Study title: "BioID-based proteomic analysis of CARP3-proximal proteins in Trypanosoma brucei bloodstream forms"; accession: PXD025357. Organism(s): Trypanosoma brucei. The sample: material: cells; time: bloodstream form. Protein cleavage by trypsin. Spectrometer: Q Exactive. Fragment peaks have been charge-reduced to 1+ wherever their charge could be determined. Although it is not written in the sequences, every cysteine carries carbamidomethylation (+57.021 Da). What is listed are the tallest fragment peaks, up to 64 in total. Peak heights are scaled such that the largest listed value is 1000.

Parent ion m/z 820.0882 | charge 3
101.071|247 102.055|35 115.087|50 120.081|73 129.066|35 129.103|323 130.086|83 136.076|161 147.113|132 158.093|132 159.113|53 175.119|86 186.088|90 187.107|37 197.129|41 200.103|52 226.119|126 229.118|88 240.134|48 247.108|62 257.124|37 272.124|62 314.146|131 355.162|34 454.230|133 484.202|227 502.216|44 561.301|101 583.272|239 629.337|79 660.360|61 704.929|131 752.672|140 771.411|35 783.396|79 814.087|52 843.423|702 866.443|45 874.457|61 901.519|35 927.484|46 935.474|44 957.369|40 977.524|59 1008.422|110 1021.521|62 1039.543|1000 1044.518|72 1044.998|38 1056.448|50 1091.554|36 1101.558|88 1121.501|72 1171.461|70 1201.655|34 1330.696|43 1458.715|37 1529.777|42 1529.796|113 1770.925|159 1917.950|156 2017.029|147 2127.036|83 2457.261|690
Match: NAQQVM[+15.9949]LQAQEATQQLVEKER
Chance of being right: 0.90
Modifications: oxidation on M6
Calculated monoisotopic mass: 2457.2282 Da
Explained intensity: 22%
Cleavages seen: 12 of 20
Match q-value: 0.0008
Protein: Kinesin-like protein (Tb10.61.1750, Q388B7)
Protein's organism: Trypanosoma brucei
Neutral mass: 2457.243 Da
Order not shown by the fragments: N1-A2, L7-Q8, A9-Q10, A12-Q14, Q15-L16, E18-E20
Peak assignments: 101.071 immonium Q; 102.055 immonium E; 158.093 a(2); 175.119 y(1); 186.088 b(2); 314.146 b(3); 561.301 y(4); 660.360 y(5); 783.396 b(7)-H2O; 814.087 precursor-H2O+++; 901.519 y(7); 1201.655 y(10); 1330.696 y(11); 1529.796 y(13); 1770.925 y(15); 1917.950 y(16); 2017.029 y(17)